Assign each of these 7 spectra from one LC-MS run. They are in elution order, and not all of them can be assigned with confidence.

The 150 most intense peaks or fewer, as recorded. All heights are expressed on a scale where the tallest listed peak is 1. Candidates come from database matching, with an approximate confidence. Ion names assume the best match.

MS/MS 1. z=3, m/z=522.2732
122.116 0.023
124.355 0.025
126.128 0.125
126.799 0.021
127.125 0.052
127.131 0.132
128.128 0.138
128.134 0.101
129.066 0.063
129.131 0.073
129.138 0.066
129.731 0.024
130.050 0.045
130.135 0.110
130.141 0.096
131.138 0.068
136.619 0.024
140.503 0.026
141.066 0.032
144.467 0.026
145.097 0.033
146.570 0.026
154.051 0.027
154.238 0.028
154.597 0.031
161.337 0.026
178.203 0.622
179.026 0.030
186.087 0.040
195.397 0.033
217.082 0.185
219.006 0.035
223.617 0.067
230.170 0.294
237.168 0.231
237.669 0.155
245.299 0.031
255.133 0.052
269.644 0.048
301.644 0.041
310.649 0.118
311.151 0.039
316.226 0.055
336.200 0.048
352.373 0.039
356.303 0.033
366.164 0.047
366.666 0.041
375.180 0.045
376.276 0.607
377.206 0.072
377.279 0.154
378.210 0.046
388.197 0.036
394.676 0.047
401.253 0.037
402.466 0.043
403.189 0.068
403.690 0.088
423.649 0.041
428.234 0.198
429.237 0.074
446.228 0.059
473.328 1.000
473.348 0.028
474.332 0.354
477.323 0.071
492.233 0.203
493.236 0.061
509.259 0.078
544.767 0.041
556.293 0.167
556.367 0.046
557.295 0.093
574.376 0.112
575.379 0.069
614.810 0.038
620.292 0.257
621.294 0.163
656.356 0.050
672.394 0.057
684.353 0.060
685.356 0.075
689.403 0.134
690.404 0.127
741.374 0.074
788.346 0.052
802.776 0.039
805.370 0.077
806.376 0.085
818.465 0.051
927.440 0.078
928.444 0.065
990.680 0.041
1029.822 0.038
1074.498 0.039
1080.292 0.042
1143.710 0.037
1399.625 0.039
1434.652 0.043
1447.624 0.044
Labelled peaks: 376.28 is y1+ +K[+229.1629]; 473.33 is y2+ +P; 237.17 is y2++; 574.38 is y3+ +T; 689.40 is y4+ +D; 377.21 is b1+ +[+229.1629]-M[+15.9949]; 492.23 is b2+ +N[+0.9840]; 620.29 is b3+ +Q; 805.37 is b5+ +QG; 556.37 is y3-H2O+; 336.20 is y4-H2O++; 428.23 is b2-CH4SO+; 556.29 is b3-CH4SO+; 684.35 is b4-CH4SO+; 741.37 is b5-CH4SO+; 788.35 is b5-NH3+; 927.44 is b7-CH4SO+; 129.07 is int GA; 186.09 is int QG; 217.08 is int DT; 230.17 is cleaved tag; 126.13 is tag reporter; 127.13 is tag reporter; 127.13 is tag reporter; 128.13 is tag reporter; 128.13 is tag reporter; 129.13 is tag reporter; 129.14 is tag reporter; 130.14 is tag reporter; 130.14 is tag reporter; 131.14 is tag reporter; 237.67 is y2++ M+1; 377.28 is y1+ M+1; 429.24 is b2-CH4SO+ M+1; 474.33 is y2+ M+1; 493.24 is b2+ M+1; 557.30 is b3-CH4SO+ M+1; 575.38 is y3+ M+1; 621.29 is b3+ M+1; 928.44 is b7-CH4SO+ M+1
Call: [+229.1629]-M[+15.9949]N[+0.9840]QQGADTPK[+229.1629] (confidence 99%)

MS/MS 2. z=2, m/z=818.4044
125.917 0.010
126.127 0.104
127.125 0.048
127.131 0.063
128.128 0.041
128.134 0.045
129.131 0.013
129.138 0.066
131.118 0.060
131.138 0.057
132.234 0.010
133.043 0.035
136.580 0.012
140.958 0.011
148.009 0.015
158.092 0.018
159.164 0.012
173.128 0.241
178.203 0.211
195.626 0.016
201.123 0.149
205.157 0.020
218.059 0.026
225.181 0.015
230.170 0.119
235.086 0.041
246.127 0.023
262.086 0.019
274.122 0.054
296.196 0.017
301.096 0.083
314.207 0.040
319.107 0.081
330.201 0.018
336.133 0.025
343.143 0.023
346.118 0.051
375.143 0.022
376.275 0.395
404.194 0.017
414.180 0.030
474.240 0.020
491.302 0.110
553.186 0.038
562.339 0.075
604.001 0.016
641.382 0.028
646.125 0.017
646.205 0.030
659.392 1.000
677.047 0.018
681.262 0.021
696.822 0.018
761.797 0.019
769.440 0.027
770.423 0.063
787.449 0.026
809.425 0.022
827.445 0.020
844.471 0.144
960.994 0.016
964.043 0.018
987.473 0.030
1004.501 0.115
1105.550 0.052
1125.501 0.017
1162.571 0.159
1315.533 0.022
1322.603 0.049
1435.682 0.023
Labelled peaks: 376.28 is y1+ +K[+229.1629]; 491.30 is y2+ +D; 562.34 is y3+ +A; 659.39 is y4+ +P; 787.45 is y5+ +Q; 844.47 is y6+ +G; 1004.50 is y7+ +C[+57.0215]; 1105.55 is y8+ +T; 1162.57 is y9+ +G; 1322.60 is y10+ +C[+57.0215]; 1435.68 is y11+ +L; 201.12 is b2+ +TV; 314.21 is b3+ +L; 474.24 is b4+ +C[+57.0215]; 641.38 is y4-H2O+; 769.44 is y5-H2O+; 770.42 is y5-NH3+; 827.45 is y6-NH3+; 987.47 is y7-NH3+; 296.20 is b3-H2O+; 173.13 is a2+; 218.06 is int C[+57.0215]G; 246.13 is int LC[+57.0215]-CO; 262.09 is int TC[+57.0215]; 274.12 is int LC[+57.0215]; 301.10 is int C[+57.0215]GT-H2O; 319.11 is int C[+57.0215]GT; 346.12 is int C[+57.0215]GQ; 133.04 is C(cam) immonium; 230.17 is cleaved tag; 126.13 is tag reporter; 127.13 is tag reporter; 127.13 is tag reporter; 128.13 is tag reporter; 128.13 is tag reporter; 129.13 is tag reporter; 129.14 is tag reporter; 131.14 is tag reporter
Call: TVLC[+57.0215]GTC[+57.0215]GQPADK[+229.1629] (confidence 99%)

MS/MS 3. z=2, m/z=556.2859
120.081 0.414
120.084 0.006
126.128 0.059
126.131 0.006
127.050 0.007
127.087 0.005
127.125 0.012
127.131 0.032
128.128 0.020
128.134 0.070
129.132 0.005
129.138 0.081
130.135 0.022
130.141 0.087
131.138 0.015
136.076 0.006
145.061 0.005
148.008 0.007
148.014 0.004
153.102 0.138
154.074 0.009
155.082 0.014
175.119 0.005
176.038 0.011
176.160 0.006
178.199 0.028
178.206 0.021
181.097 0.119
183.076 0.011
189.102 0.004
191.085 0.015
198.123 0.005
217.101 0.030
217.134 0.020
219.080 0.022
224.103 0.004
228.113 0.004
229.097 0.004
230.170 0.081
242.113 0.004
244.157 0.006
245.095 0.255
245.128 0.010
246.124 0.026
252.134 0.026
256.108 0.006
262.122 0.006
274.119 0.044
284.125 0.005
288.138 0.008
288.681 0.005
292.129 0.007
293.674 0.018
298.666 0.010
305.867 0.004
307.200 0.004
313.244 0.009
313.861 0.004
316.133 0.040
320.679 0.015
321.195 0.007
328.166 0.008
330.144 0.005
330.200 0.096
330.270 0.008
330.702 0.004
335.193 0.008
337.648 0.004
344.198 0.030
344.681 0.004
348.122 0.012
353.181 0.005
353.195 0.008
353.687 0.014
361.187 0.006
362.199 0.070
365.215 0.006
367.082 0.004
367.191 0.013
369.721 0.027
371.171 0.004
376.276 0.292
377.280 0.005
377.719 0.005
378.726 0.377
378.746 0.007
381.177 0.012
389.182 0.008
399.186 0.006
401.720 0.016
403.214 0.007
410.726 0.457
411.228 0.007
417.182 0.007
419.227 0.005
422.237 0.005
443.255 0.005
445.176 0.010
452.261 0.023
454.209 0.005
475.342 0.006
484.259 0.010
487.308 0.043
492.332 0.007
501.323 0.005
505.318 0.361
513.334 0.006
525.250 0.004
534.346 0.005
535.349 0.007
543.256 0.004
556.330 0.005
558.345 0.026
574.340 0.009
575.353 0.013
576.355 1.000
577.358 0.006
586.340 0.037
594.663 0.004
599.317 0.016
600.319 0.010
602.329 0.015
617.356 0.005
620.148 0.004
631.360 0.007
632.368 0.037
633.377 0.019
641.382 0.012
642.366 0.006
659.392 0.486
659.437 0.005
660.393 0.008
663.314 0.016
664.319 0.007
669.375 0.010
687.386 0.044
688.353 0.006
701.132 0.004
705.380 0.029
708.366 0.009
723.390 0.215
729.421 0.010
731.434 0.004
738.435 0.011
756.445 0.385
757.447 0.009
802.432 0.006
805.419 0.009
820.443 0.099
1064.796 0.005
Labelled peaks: 376.28 is y1+ +K[+229.1629]; 505.32 is y2+ +E; 576.36 is y3+ +A; 723.39 is y4+ +M[+15.9949]; 362.20 is y4++; 820.44 is y5+ +P; 410.73 is y5++; 484.26 is y6++ +F; 145.06 is b2+ +GS; 292.13 is b3+ +F; 389.18 is b4+ +P; 487.31 is y2-H2O+; 558.35 is y3-H2O+; 659.39 is y4-CH4SO+; 705.38 is y4-H2O+; 330.20 is y4-CH4SO++; 353.20 is y4-H2O++; 353.69 is y4-NH3++; 756.45 is y5-CH4SO+; 802.43 is y5-H2O+; 378.73 is y5-CH4SO++; 401.72 is y5-H2O++; 452.26 is y6-CH4SO++; 274.12 is b3-H2O+; 371.17 is b4-H2O+; 543.26 is b6-CH4SO+; 361.19 is a4+; 191.09 is int M[+15.9949]A-CO; 217.10 is int PM[+15.9949]-CO; 217.13 is int FP-CO; 219.08 is int M[+15.9949]A; 245.10 is int PM[+15.9949]; 245.13 is int FP; 316.13 is int PM[+15.9949]A; 348.12 is int M[+15.9949]AE; 445.18 is int PM[+15.9949]AE; 120.08 is F immonium; 230.17 is cleaved tag; 126.13 is tag reporter; 126.13 is tag reporter; 127.13 is tag reporter; 127.13 is tag reporter; 128.13 is tag reporter; 128.13 is tag reporter; 129.13 is tag reporter; 129.14 is tag reporter; 130.14 is tag reporter; 130.14 is tag reporter; 131.14 is tag reporter; 330.70 is y4-CH4SO++ M+1; 377.28 is y1+ M+1; 411.23 is y5++ M+1; 577.36 is y3+ M+1; 660.39 is y4-CH4SO+ M+1; 757.45 is y5-CH4SO+ M+1
Call: GSFPM[+15.9949]AEK[+229.1629] (confidence 99%)

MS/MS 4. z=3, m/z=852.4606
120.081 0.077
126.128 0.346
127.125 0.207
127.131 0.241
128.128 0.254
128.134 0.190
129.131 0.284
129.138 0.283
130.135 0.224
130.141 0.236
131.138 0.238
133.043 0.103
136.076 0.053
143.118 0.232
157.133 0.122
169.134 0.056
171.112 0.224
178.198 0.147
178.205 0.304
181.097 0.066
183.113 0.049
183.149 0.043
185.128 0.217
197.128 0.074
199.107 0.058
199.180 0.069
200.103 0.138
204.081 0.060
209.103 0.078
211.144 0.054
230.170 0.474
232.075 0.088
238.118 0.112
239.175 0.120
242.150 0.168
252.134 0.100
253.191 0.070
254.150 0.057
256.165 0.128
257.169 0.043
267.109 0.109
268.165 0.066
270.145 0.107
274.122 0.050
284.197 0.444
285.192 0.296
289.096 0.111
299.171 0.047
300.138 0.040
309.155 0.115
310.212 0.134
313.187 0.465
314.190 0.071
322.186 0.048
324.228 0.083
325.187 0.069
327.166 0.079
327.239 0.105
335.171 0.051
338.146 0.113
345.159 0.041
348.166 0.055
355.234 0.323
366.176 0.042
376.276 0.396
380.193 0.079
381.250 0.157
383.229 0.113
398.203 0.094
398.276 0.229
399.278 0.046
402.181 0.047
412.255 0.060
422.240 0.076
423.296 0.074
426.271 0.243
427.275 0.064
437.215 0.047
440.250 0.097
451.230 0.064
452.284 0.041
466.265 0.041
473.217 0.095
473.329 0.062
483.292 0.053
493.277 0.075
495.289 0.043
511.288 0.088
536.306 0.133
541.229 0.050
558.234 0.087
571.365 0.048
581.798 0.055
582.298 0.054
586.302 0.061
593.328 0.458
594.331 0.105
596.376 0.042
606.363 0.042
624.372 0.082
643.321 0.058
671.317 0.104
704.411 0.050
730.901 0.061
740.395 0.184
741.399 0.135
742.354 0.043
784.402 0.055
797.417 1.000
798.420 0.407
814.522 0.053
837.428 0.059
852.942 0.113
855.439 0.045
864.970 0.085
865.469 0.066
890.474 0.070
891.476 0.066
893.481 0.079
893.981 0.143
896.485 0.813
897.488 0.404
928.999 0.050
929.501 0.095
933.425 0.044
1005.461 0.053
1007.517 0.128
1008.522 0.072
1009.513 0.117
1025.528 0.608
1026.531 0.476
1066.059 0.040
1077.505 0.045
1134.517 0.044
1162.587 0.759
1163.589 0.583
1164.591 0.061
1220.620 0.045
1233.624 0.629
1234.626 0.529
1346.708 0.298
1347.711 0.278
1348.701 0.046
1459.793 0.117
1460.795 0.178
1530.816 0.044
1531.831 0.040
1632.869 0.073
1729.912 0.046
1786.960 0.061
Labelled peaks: 376.28 is y1+ +K[+229.1629]; 536.31 is y2+ +C[+57.0215]; 593.33 is y3+ +G; 740.40 is y4+ +F; 797.42 is y5+ +G; 896.49 is y6+ +V; 1162.59 is y8+ +HE; 581.80 is y8++; 1233.62 is y9+ +A; 1346.71 is y10+ +L; 1459.79 is y11+ +L; 864.97 is y14++ +PTA; 893.48 is y15++ +G; 929.00 is y16++ +A; 171.11 is b2+ +GL; 284.20 is b3+ +I; 355.23 is b4+ +A; 426.27 is b5+ +A; 143.12 is a2+; 327.24 is a4+; 398.28 is a5+; 157.13 is int IA-CO; 181.10 is int PT-H2O; 185.13 is int IA; 199.11 is int PT; 204.08 is int C[+57.0215]A-CO; 209.10 is int AH; 232.08 is int C[+57.0215]A; 252.13 is int PTA-H2O; 256.17 is int IAA; 267.11 is int HE; 270.15 is int PTA; 274.12 is int IC[+57.0215]; 289.10 is int C[+57.0215]AG; 322.19 is int LAH; 327.17 is int AGPT; 338.15 is int AHE; 345.16 is int AIC[+57.0215]; 348.17 is int HEV-H2O; 366.18 is int HEV; 383.23 is int PTAL; 402.18 is int IC[+57.0215]AG; 437.22 is int AHEV; 451.23 is int LAHE; 120.08 is F immonium; 133.04 is C(cam) immonium; 230.17 is cleaved tag; 126.13 is tag reporter; 127.13 is tag reporter; 127.13 is tag reporter; 128.13 is tag reporter; 128.13 is tag reporter; 129.13 is tag reporter; 129.14 is tag reporter; 130.14 is tag reporter; 130.14 is tag reporter; 131.14 is tag reporter; 257.17 is int IAA M+1; 399.28 is a5+ M+1; 427.28 is b5+ M+1; 582.30 is y8++ M+1; 594.33 is y3+ M+1; 741.40 is y4+ M+1; 798.42 is y5+ M+1; 865.47 is y14++ M+1; 893.98 is y15++ M+1; 897.49 is y6+ M+1; 929.50 is y16++ M+1; 1163.59 is y8+ M+1; 1164.59 is y8+ M+2; 1234.63 is y9+ M+1; 1347.71 is y10+ M+1; 1460.80 is y11+ M+1
Call: GLIAAIC[+57.0215]AGPTALLAHEVGFGC[+57.0215]K[+229.1629] (confidence 99%)

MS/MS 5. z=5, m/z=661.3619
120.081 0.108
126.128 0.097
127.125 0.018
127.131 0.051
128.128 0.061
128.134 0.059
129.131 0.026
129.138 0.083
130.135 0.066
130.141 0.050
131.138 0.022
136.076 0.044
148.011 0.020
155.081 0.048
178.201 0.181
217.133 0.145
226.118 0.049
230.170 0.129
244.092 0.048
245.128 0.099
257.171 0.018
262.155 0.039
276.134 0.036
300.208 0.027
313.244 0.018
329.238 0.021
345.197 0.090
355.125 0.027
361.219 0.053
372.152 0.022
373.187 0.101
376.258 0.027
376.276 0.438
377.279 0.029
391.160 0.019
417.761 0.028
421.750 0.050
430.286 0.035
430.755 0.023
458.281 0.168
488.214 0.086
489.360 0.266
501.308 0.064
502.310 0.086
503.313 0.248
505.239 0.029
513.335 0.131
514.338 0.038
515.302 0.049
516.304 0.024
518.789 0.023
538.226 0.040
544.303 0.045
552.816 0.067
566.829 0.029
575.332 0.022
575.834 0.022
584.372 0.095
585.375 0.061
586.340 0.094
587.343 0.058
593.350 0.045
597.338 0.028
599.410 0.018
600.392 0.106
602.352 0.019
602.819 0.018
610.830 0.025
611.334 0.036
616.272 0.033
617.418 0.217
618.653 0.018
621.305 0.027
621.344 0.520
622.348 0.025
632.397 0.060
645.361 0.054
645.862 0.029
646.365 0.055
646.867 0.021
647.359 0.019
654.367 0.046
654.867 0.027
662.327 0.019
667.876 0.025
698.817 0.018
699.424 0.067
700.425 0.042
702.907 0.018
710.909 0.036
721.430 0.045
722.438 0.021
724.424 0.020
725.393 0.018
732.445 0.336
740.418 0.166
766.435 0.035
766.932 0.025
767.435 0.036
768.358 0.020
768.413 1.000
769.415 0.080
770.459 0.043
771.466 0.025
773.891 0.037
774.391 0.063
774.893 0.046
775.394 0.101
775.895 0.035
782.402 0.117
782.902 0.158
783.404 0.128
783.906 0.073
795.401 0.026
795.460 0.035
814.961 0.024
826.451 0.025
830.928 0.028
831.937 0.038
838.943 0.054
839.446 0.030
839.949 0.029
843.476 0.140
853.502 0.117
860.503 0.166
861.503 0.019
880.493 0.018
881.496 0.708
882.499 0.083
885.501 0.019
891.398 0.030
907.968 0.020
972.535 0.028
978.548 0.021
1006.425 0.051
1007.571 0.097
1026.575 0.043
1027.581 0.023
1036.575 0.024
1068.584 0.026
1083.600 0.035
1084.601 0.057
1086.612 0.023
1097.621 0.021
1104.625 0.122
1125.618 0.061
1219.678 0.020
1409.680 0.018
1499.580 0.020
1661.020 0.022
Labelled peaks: 376.28 is y1+ +K[+229.1629]; 654.37 is y3+ +DY; 345.20 is b1+ +[+229.1629]-D; 458.28 is b2+ +I; 699.42 is b4+ +IQ; 430.29 is a2+; 136.08 is Y immonium; 230.17 is cleaved tag; 126.13 is tag reporter; 127.13 is tag reporter; 127.13 is tag reporter; 128.13 is tag reporter; 128.13 is tag reporter; 129.13 is tag reporter; 129.14 is tag reporter; 130.14 is tag reporter; 130.14 is tag reporter; 131.14 is tag reporter; 377.28 is y1+ M+1; 700.43 is b4+ M+1
Call: [+229.1629]-DIIQGEHLGRGTRTHIYSGTLLDYK[+229.1629] with an M+1 precursor (confidence 70%) or something unlisted (confidence 30%)

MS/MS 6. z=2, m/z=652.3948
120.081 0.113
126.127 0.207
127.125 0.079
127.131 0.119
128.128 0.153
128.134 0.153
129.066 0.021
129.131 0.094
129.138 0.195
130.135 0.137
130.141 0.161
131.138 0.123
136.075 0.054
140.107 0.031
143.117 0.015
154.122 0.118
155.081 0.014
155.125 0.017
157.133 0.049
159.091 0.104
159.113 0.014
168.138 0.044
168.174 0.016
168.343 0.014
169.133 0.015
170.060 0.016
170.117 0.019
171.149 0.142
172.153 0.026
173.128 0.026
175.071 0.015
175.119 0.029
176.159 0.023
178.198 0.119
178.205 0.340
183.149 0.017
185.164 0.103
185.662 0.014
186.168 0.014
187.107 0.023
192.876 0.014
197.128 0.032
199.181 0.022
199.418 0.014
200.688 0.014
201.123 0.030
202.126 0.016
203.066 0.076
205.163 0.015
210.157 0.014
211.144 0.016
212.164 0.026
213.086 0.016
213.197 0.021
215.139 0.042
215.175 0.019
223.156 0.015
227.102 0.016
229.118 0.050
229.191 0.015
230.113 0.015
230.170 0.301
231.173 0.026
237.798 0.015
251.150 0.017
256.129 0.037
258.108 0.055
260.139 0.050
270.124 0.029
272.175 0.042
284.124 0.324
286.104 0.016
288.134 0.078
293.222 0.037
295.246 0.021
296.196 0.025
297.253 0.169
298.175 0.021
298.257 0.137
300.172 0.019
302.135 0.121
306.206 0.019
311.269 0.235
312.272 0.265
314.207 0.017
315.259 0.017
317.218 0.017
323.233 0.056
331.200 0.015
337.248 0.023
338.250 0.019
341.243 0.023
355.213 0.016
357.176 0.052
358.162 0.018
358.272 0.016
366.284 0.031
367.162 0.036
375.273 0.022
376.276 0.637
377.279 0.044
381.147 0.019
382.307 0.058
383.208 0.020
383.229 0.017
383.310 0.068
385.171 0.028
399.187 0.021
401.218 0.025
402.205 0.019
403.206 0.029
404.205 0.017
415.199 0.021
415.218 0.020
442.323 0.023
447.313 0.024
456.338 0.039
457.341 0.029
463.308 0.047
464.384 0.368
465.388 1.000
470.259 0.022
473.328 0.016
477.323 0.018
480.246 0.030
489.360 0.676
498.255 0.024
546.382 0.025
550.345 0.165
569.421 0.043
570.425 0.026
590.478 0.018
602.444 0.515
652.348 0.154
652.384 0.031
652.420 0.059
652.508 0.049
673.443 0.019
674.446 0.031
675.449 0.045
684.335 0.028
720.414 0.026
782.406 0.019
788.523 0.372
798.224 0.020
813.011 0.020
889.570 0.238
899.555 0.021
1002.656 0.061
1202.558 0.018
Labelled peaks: 376.28 is y1+ +K[+229.1629]; 489.36 is y2+ +L; 602.44 is y3+ +L; 788.52 is y4+ +W; 889.57 is y5+ +T; 1002.66 is y6+ +L; 203.07 is b2+ +DS; 302.14 is b3+ +V; 415.22 is b4+ +L; 284.12 is b3-H2O+; 498.26 is b5-H2O+; 684.34 is b6-H2O+; 175.07 is a2+; 296.20 is int VLT-H2O; 314.21 is int VLT; 383.21 is int LTW-H2O; 401.22 is int LTW; 159.09 is W immonium; 230.17 is cleaved tag; 126.13 is tag reporter; 127.13 is tag reporter; 127.13 is tag reporter; 128.13 is tag reporter; 128.13 is tag reporter; 129.13 is tag reporter; 129.14 is tag reporter; 130.14 is tag reporter; 130.14 is tag reporter; 131.14 is tag reporter; 231.17 is cleaved tag M+1; 377.28 is y1+ M+1
Call: DSVLTWLLK[+229.1629] (confidence 99%)

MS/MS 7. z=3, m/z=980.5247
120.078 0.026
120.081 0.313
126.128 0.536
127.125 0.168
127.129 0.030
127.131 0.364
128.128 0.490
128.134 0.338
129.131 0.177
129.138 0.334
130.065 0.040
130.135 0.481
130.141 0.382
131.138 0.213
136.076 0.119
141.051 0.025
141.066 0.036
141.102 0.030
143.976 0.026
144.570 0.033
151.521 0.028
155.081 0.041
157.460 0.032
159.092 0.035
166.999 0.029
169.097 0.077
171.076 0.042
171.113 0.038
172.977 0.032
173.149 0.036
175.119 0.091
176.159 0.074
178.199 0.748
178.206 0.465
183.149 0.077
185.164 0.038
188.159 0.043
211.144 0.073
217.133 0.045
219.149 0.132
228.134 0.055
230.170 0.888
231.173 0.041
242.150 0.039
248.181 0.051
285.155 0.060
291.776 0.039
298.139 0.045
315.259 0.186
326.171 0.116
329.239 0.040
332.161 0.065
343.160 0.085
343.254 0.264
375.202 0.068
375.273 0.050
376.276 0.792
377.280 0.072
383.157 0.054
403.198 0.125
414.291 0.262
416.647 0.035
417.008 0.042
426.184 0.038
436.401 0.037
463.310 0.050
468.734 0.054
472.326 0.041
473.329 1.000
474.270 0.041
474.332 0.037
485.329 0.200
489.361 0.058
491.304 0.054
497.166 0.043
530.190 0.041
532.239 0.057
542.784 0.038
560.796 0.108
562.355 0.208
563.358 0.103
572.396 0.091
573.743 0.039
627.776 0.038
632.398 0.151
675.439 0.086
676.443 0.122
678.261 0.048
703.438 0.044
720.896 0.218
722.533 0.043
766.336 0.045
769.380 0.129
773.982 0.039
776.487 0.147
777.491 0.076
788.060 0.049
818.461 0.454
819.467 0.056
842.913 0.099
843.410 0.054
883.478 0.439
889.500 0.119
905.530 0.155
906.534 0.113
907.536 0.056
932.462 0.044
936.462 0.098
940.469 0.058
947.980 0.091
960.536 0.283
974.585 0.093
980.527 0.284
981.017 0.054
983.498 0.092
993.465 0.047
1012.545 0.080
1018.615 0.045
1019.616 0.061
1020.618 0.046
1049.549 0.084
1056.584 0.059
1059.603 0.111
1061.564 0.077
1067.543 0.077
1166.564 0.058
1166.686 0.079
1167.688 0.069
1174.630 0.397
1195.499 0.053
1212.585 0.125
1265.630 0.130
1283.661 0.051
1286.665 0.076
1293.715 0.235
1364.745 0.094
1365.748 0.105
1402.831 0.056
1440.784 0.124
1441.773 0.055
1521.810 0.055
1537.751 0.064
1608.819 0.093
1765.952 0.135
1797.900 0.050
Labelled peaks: 376.28 is y1+ +K[+229.1629]; 473.33 is y2+ +P; 572.40 is y3+ +V; 974.59 is y7+; 1402.83 is y11+; 1765.95 is y14+ +PID[+37.9469]; 883.48 is y14++; 1061.56 is y18++; 343.25 is b1+ +[+229.1629]-I; 414.29 is b2+ +A; 485.33 is b3+ +A; 632.40 is b4+ +F; 703.44 is b5+ +A; 818.46 is b6+ +D; 889.50 is b7+ +A; 960.54 is b8+ +A; 1059.60 is b9+ +V; 1174.63 is b10+ +D; 1537.75 is b13+ +PID[+37.9469]; 315.26 is a1+; 675.44 is a5+; 980.53 is precursor+++; 141.10 is int AP-CO; 169.10 is int AP; 171.11 is int AV; 183.15 is int PI-CO; 211.14 is int PI; 242.15 is int AAV; 326.17 is int DPI; 332.16 is int PAY; 403.20 is int APAY; 120.08 is F immonium; 136.08 is Y immonium; 230.17 is cleaved tag; 126.13 is tag reporter; 127.13 is tag reporter; 127.13 is tag reporter; 127.13 is tag reporter; 128.13 is tag reporter; 128.13 is tag reporter; 129.13 is tag reporter; 129.14 is tag reporter; 130.14 is tag reporter; 130.14 is tag reporter; 131.14 is tag reporter; 231.17 is cleaved tag M+1; 377.28 is y1+ M+1; 474.33 is y2+ M+1; 819.47 is b6+ M+1
Call: [+229.1629]-IAAFADAAVDPIDFPLAPAYAVPK[+229.1629] plus a calcium ion in place of two protons (+37.947 Da), site not determined (confidence 90%)

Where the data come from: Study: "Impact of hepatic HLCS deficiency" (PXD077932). The biological material was derived from Mus musculus. Recorded for this sample: run type: fraction series; material: liver; genotype: Hlcs floxed; time: 24 h fasted; tmt mix: eGFP-injected control and iCre-injected Hlcs liver knockout; fraction: 11. Protein digestion was performed with trypsin. Spectra from Orbitrap Fusion Lumos, fragmentation method HCD.